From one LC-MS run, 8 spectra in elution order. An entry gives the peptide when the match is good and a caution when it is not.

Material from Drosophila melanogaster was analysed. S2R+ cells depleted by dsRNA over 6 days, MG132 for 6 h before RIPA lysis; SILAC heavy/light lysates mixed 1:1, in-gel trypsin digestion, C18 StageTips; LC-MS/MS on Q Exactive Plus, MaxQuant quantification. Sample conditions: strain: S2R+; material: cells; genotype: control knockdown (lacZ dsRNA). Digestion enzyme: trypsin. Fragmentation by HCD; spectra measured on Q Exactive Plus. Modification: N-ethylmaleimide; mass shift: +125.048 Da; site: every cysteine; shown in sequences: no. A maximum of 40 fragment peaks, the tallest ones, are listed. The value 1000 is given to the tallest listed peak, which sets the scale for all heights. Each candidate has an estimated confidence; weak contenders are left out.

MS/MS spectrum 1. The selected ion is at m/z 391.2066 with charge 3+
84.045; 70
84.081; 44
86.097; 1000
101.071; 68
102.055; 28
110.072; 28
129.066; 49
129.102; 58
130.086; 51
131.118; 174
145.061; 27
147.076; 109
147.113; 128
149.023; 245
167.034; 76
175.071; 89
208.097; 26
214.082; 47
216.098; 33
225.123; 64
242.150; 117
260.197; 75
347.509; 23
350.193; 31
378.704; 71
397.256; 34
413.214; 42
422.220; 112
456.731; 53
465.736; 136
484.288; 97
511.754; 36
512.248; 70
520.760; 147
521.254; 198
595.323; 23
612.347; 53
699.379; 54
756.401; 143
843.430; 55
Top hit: IQSSGSQSHLK (near certain)
Calculated mass: 1170.5993 Da | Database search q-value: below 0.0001 | From protein: SD05640p (cher, Q8T3K7) | Order taken from the database: I1-Q2
Fragment assignments:
immonium Q-NH3	84.05
immonium K-NH3	84.08
immonium L/I	86.10
immonium Q	101.07
immonium H	110.07
y1-H2O	129.10
y1-NH3	130.09
internal-SG	145.06
internal-SS-CO	147.08
y1	147.11
internal-SS	175.07
internal-QS	216.10
b2-NH3	225.12
b2	242.15
y2	260.20
y6++	350.19
y7++	378.70
y3	397.26
y8-H2O++	413.21
y8++	422.22
y9-H2O++	456.73
y9++	465.74
y4	484.29
y10-H2O++	520.76
y10-NH3++	521.25
y5-NH3	595.32
y5	612.35
y6	699.38
y7	756.40
y8	843.43

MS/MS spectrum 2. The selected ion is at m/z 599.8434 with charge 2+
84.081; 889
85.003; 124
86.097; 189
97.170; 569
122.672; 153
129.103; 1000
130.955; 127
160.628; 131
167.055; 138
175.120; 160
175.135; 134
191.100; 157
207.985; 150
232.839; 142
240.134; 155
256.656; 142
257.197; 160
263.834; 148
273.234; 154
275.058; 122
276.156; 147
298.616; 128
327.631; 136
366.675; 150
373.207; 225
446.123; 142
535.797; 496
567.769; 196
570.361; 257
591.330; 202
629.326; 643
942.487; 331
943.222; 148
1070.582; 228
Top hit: KKEALPGAQEK (very likely)
Calculated mass: 1197.6717 Da | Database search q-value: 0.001 | Order taken from the database: E3-L5, P6-Q9, E10-K11
Fragment assignments:
immonium K-NH3	84.08
immonium L/I	86.10
y1-H2O	129.10
b2	257.20
y2	276.16
y10++	535.80
b5	570.36
precursor-NH3++	591.33
y6	629.33
y9	942.49
y10	1070.58

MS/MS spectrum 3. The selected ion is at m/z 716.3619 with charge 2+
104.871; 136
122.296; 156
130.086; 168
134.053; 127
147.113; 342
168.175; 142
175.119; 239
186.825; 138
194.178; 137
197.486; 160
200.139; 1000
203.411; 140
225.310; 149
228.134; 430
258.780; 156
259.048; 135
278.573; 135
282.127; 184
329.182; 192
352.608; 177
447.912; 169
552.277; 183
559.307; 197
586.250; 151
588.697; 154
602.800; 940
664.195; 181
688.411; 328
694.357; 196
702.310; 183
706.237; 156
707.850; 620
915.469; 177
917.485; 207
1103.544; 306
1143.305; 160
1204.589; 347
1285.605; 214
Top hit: NLTGENDGRSQIK (very likely)
Calculated mass: 1430.7114 Da | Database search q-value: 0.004 | Order taken from the database: N1-L2, G4-E5, N6-D7, G8-I12
Fragment assignments:
y1-NH3	130.09
y1	147.11
a2	200.14
b2	228.13
b3	329.18
y10++	552.28
y11++	602.80
y6	688.41
precursor-NH3++	707.85
y8	917.49
y10	1103.54
y11	1204.59
b12	1285.61

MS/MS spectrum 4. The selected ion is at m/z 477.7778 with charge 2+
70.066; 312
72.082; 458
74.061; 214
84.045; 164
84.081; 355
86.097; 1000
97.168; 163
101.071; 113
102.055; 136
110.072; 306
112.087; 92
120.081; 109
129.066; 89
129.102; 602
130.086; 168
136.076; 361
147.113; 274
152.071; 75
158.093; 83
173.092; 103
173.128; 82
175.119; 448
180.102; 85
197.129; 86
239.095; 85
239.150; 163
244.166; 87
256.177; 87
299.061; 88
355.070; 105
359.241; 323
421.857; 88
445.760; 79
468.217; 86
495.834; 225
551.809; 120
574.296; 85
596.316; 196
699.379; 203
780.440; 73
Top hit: VRPQDLAR (likely)
Fragment assignments:
immonium P	70.07
immonium V	72.08
immonium Q-NH3	84.05
immonium L/I	86.10
immonium Q	101.07
immonium R-NH3	112.09
y1-NH3	158.09
y1	175.12
b2-NH3	239.15
b2	256.18
y3	359.24
b5	596.32
y6	699.38
b7	780.44

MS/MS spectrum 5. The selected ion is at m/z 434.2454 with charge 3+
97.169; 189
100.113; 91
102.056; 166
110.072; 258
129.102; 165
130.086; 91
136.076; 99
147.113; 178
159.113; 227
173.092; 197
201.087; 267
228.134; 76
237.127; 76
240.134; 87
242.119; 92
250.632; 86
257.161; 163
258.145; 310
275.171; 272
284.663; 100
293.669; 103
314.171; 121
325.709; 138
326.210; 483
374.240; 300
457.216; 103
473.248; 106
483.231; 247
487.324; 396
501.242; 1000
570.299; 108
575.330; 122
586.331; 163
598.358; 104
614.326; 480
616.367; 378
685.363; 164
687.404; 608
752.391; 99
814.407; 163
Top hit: NRETIAELVQK (near certain)
Calculated mass: 1299.7147 Da | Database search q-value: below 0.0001 | From protein: E1 ubiquitin-activating enzyme (Uba1, Q8T0L3) | Order taken from the database: N1-T4
Fragment assignments:
immonium E	102.06
y1-H2O	129.10
y1-NH3	130.09
y1	147.11
internal-AE-CO	173.09
internal-AE	201.09
internal-VQ	228.13
b4-H2O++	242.12
y2-H2O	257.16
y2-NH3	258.15
y2	275.17
internal-IAE	314.17
y3	374.24
a4	473.25
b4-H2O	483.23
y4	487.32
b4	501.24
a5	586.33
y5-H2O	598.36
b5	614.33
y5	616.37
b6	685.36
y6	687.40
b7	814.41

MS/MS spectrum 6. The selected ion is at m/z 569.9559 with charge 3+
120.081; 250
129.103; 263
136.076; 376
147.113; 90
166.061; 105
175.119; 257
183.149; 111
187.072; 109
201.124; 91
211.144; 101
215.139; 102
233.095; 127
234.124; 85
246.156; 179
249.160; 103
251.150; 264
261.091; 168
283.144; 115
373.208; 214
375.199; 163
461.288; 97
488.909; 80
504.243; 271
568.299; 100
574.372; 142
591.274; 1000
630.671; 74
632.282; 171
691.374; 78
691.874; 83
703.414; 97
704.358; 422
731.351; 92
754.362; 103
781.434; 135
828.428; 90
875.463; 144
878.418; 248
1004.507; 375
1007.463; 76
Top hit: IHPLLEDGELSEEAR (near certain)
Calculated mass: 1706.8475 Da | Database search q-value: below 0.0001 | From protein: alpha-1,2-Mannosidase (Edem1, M9PG98) | Order taken from the database: I1-H2, P3-L4, D7-G8
Fragment assignments:
y1	175.12
internal-PL-CO	183.15
internal-GE	187.07
internal-LS	201.12
internal-PL	211.14
y2	246.16
b2	251.15
y3	375.20
b4	461.29
y4	504.24
internal-PLLED	568.30
b5	574.37
y5	591.27
b6	703.41
y6	704.36
b8	875.46
b9	1004.51

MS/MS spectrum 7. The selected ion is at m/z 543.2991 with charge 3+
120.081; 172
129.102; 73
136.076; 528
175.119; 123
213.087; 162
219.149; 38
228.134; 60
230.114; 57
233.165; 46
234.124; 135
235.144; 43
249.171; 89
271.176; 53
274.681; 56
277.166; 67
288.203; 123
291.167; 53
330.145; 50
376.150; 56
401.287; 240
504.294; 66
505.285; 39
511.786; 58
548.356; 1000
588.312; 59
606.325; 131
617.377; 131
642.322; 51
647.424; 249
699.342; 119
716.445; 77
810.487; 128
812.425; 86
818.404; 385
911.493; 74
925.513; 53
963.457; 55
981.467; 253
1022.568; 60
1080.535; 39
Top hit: KVNYTPDYVFLLR (near certain)
Calculated mass: 1626.8770 Da | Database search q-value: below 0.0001 | From protein: Clathrin heavy chain (Chc, P29742) | Order taken from the database: K1-T5
Fragment assignments:
immonium F	120.08
immonium Y	136.08
y1	175.12
internal-PD	213.09
y2-NH3	271.18
y4++	274.68
y2	288.20
internal-PDY	376.15
y3	401.29
y8++	511.79
y4	548.36
b5-H2O	588.31
b5	606.33
y5	647.42
y6	810.49
b7	818.40
y7	925.51
b8-H2O	963.46
b8	981.47
y8	1022.57
b9	1080.54

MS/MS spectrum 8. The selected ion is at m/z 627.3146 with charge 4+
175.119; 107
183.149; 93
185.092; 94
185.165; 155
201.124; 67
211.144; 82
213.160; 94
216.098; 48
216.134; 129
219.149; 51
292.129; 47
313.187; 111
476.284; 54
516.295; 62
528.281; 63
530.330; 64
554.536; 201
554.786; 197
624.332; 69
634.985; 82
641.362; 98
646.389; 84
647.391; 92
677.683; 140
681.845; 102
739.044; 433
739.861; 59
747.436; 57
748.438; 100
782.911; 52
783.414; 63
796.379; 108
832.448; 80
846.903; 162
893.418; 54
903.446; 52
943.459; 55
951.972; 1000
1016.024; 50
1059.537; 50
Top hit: SGFPSKPITNDDTDRIFVCLR (near certain)
Calculated mass: 2505.2322 Da | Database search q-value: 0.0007 | From protein: Coatomer subunit beta (betaCOP, P45437) | Order taken from the database: S1-F3, N10-D11, T13-D14, R15-L20
Fragment assignments:
y1	175.12
internal-PI-CO	183.15
internal-PS	185.09
internal-PI	211.14
internal-TN	216.10
internal-SK	216.13
b3	292.13
internal-PSK	313.19
y7++	516.30
y18++++	554.54
y18++++ 13C	554.79
y9++	624.33
y15+++	634.99
y16+++	677.68
y10++	681.85
y18+++	739.04
y12++	796.38
y13++	846.90
y14++	903.45
y15-NH3++	943.46
y15++	951.97
y16++	1016.02
y17++	1059.54